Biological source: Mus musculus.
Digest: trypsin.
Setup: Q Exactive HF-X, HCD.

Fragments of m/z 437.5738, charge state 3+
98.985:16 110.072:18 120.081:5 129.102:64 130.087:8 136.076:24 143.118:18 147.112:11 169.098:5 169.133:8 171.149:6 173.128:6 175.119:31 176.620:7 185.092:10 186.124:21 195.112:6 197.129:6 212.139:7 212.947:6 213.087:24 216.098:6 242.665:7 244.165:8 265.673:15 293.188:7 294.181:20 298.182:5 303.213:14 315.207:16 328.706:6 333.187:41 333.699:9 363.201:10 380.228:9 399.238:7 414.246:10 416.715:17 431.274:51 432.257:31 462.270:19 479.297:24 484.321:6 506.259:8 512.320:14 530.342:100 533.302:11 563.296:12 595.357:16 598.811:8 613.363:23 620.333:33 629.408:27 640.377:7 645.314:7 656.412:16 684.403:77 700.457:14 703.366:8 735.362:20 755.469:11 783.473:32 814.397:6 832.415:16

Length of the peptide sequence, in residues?
Residues: 13.

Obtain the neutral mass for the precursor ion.
The neutral mass is 1309.700 Da, from (m/z − 1.00728) × 3.

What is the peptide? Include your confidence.
GKPPVPN[Deamidated]STVSAR (0.99)

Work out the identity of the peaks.
169.098 -> b2-NH3 | 175.119 -> y1 | 186.124 -> b2 | 294.181 -> internal PPV | 333.187 -> y3 | 363.201 -> b4-NH3 | 380.228 -> b4 | 414.246 -> y4-H2O | 416.715 -> y8(2+) | 432.257 -> y4 | 462.270 -> b5-NH3 | 479.297 -> b5 | 506.259 -> y10-NH3(2+) | 533.302 -> y5 | 563.296 -> y11(2+) | 620.333 -> y6 | 735.362 -> y7 | 814.397 -> y8-H2O | 832.415 -> y8